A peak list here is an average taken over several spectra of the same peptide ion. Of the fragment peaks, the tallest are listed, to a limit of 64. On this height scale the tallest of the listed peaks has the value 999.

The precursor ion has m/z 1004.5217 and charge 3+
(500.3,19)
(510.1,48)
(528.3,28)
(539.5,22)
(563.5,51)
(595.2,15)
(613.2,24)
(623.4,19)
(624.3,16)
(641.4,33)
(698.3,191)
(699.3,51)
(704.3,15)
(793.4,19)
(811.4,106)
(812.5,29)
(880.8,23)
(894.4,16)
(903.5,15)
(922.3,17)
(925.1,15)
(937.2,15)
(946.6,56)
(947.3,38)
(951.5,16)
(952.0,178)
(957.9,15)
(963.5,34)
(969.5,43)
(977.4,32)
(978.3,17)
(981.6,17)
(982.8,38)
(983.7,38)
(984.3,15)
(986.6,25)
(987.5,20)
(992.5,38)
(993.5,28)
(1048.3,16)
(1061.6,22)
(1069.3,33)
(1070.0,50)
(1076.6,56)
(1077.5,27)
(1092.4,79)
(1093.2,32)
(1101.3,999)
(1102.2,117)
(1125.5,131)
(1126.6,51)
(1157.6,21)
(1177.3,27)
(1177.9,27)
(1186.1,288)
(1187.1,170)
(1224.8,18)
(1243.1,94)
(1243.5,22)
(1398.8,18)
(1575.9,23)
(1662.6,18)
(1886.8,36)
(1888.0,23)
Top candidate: Q[-17.0265]SLSEIGIPVLSNDTHIVPAM[+15.9949]VGDAHLAK (90%)
Formula: C132H215N35O43S
Share of listed intensity explained: 62%
Bond coverage: 8 of 28
Protein match: 5-aminolevulinate synthase, mitochondrial (hem1, O14092)
Protein's organism: Schizosaccharomyces pombe
Residues the ladder does not order: Q1-E5, P9-L11, S12-D14, T15-V18, A20-K29
Peak labels: 1125.5 y(11) | 563.5 y(11)++ | 1575.9 y(15) | 946.6 y(18)++ | 1101.3 y(21)++ | 1157.6 y(22)++ | 1186.1 y(23)++ | 1243.1 y(24)++ | 528.3 b(5) | 641.4 b(6) | 698.3 b(7) | 811.4 b(8) | 1886.8 b(18) | 992.5 b(19)++ | 1177.3 y(23)-H2O++ | 510.1 b(5)-H2O | 983.7 b(19)-H2O++ | 699.3 b(7) isotope | 812.5 b(8) isotope | 1126.6 y(11) isotope | 1888.0 b(18) isotope

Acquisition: organism=Schizosaccharomyces pombe. How were the ions fragmented? By CID. Expect fragment mass errors of up to 0.5 m/z.